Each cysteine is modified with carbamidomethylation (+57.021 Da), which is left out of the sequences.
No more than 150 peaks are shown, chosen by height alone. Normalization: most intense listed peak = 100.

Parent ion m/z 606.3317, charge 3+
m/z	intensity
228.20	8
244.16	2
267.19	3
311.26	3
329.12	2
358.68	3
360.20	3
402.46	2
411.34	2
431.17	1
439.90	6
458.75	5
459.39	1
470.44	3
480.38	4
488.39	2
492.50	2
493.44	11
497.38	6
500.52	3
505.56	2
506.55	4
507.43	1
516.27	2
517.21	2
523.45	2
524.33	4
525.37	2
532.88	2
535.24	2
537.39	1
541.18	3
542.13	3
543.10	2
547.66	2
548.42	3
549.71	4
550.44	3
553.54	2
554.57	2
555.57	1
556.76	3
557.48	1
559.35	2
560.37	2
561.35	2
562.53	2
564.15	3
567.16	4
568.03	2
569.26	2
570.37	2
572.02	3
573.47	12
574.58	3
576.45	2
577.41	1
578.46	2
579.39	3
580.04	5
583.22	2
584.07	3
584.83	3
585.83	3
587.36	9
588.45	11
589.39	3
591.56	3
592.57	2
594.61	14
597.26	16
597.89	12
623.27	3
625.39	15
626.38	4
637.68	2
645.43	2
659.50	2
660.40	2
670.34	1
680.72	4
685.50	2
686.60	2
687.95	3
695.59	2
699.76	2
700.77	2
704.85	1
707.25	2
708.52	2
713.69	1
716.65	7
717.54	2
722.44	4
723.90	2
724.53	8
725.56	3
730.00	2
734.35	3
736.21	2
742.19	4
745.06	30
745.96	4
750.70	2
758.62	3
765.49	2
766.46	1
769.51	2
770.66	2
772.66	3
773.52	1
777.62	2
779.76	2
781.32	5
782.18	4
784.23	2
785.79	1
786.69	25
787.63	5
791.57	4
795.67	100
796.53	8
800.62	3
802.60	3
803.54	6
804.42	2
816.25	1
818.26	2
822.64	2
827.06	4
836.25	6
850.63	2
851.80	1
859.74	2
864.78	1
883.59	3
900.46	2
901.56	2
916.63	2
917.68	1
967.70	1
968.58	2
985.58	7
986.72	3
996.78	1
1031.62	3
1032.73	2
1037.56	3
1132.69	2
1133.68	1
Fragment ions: y4 (480.38), y5 +V (579.39), y7 +SH (803.54), y9 +DL (1031.62), y10 +T (1132.69), y14^2+ (745.06), y15^2+ +T (795.67), y16^3+ +K (573.47), b2 +VK (228.20), b7 (685.50), b9 +TD (901.56), b8 or y15-H2O^2+ (786.69), y7 iso1 (804.42), y9 iso1 (1032.73), y10 iso1 (1133.68)
Shortlist:
* VKTGADLTDLSHVYVAK (0.99)
Mods: none
Elemental formula: C81H133N21O26
Calculated mass: 1815.9731 Da
Precursor mass error: +0.1 ppm
Intensity explained: 32%
Backbone bonds with an ion: 9 of 16
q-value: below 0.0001
Protein: Cell shape-determining protein MreC (mreC, A0A0H3KD55)
Location: 250-266
Observed mass: 1815.973 Da
Residues whose order the peaks leave open: G4-L7, S11-H12, Y14-K17

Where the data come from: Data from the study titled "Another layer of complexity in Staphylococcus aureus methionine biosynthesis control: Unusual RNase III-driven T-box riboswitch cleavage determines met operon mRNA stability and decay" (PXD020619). The sample was obtained from Staphylococcus aureus subsp. aureus str. Newman. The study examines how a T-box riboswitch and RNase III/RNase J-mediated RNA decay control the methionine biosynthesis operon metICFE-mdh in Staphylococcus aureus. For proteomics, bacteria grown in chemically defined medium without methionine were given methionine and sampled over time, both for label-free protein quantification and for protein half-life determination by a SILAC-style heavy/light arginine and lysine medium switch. Digestion: trypsin. Spectra were acquired by CID fragmentation. MS2 resolution: low (0.5 m/z tolerance).